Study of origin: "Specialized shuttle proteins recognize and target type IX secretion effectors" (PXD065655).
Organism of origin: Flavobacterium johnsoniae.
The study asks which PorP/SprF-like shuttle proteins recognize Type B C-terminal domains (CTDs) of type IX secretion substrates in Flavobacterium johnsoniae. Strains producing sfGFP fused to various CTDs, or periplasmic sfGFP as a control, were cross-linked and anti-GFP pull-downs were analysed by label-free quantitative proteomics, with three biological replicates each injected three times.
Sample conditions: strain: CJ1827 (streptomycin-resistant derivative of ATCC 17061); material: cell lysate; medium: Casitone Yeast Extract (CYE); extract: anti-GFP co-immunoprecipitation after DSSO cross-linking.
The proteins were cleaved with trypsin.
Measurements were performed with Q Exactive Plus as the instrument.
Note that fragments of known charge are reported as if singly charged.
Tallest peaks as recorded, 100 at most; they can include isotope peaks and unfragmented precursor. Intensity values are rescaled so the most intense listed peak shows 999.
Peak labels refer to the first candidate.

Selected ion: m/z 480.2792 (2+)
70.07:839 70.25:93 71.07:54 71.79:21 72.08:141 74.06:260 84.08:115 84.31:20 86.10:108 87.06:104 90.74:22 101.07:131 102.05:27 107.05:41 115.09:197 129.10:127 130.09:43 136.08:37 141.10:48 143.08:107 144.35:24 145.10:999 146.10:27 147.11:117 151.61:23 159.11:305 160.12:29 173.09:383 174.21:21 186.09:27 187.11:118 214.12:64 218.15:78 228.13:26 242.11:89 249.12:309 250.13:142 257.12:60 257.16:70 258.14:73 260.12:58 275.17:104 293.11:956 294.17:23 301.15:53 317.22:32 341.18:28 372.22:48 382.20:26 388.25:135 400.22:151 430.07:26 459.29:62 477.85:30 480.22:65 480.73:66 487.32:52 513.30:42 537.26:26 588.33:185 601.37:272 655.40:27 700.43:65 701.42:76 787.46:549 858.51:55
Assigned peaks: 147.11 y1; 275.17 y2; 388.25 y3; 487.32 y4; 601.37 y5; 700.43 y6; 787.46 y7; 858.51 y8; 173.09 b2; 260.12 b3; 129.10 y1-H2O; 130.09 y1-NH3; 257.16 y2-H2O; 258.14 y2-NH3; 242.11 b3-H2O; 341.18 b4-H2O; 74.06 a1; 145.10 a2; 159.11 int. SV-CO; 187.11 int. SV; 214.12 int. VN; 301.15 int. SVN; 400.22 int. SVNV; 72.08 Imm-V; 84.08 Imm-K-NH3; 86.10 Imm-L/I; 87.06 Imm-N; 101.07 Imm-Q; 146.10 a2 iso1; 160.12 int. SV-CO iso1
Assignment: TASVNVLQK (prob. 0.99)
Chemical formula: C41H74N12O14
Calculated mass: 958.5447 Da
Precursor mass error: -0.9 ppm
Share of listed intensity explained: 55%
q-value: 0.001
Measured neutral mass: 958.544 Da
Order not fixed by the main ion series: none